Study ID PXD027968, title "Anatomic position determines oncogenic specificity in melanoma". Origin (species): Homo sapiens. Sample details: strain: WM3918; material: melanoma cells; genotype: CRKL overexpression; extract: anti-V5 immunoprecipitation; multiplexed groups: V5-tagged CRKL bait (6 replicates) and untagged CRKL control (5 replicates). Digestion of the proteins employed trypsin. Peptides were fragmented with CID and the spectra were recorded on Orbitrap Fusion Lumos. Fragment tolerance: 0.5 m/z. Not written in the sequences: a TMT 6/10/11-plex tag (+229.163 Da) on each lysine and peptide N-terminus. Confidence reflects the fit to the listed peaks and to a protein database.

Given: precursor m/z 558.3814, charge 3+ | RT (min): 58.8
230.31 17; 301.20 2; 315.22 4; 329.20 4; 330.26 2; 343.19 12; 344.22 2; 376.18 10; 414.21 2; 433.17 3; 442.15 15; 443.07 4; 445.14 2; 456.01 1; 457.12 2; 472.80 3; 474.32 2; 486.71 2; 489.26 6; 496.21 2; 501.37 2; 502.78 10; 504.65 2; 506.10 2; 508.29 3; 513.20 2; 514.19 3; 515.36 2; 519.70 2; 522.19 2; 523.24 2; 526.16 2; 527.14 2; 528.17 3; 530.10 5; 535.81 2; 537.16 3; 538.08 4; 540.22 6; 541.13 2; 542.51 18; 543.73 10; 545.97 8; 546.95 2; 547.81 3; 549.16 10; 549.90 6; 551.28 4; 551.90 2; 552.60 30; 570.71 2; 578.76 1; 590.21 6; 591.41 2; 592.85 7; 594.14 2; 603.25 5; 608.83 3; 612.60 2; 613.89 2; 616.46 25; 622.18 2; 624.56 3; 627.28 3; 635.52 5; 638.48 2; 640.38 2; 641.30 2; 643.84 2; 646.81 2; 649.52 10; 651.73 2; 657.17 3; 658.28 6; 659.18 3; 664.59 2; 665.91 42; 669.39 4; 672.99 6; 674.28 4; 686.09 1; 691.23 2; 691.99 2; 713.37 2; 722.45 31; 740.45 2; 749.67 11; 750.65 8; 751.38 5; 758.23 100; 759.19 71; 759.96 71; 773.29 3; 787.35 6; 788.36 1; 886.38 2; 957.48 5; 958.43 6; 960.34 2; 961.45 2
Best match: LVINGKTLK
Posterior probability: 99%
PTMs: only the fixed ones | Formula: C69[13C]12H144N15[15N]3O18 | Error: +0.2 ppm | Explained intensity: 27% | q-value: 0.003 | Taxon: Streptococcus sp. | Measured neutral mass: 1672.122 Da
Fragment matches: y8^2 (665.91); prec-H2O^3 (552.60); y7^2 (616.46); b6^2 (542.51); b2 (442.15); b1 (343.19); y5^2 (502.78); b8^2 (649.52); y1 (376.18); y2 (489.26); y3 (590.21); a1 (315.22); b4 (669.39); b2 isotope (443.07)